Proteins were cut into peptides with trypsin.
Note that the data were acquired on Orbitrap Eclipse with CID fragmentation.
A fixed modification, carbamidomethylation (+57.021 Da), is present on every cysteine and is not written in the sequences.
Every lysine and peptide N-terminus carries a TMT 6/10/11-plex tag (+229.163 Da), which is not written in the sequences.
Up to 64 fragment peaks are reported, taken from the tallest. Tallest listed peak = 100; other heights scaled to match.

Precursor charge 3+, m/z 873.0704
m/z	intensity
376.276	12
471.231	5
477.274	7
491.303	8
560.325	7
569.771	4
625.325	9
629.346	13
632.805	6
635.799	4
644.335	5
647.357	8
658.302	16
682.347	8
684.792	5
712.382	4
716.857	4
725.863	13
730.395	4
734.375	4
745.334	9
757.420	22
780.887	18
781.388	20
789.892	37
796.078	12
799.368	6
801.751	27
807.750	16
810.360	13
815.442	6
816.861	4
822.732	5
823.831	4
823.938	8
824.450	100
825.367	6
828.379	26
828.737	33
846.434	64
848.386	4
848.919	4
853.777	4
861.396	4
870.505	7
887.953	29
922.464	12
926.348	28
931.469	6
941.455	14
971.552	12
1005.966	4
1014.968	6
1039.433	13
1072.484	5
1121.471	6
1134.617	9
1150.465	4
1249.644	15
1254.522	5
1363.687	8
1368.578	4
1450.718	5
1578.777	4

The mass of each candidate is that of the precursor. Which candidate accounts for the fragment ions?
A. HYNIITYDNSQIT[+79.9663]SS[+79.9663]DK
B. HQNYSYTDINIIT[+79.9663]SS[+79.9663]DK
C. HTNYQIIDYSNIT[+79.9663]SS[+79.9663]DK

Answer: A, HYNIITYDNSQIT[+79.9663]SS[+79.9663]DK.

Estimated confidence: 0.98
Peak assignments:
376.276 y(1)
491.303 y(2)
658.302 y(3)
745.334 y(4)
926.348 y(5)
1039.433 y(6)
1254.522 y(8)
1368.578 y(9)
684.792 y(9)^2
823.831 y(11)^2
644.335 b(3)
757.420 b(4)
870.505 b(5)
971.552 b(6)
1134.617 b(7)
1249.644 b(8)
625.325 b(8)^2
1363.687 b(9)
682.347 b(9)^2
1450.718 b(10)
725.863 b(10)^2
1578.777 b(11)
789.892 b(11)^2
846.434 b(12)^2
1121.471 b(16)^2
560.325 y(3)-H3PO4
647.357 y(4)-H3PO4
828.379 y(5)-H3PO4
941.455 y(6)-H3PO4
471.231 y(6)-H3PO4^2
1150.465 y(7)-NH3
635.799 y(9)-H3PO4^2
825.367 y(12)-H3PO4^2
477.274 b(6)-H2O^2
716.857 b(10)-H2O^2
780.887 b(11)-H2O^2
887.953 b(13)-H3PO4^2
931.469 b(14)-H3PO4^2
1014.968 b(15)-H3PO4^2
1072.484 b(16)-H3PO4^2
781.388 b(11)-H2O^2 M+1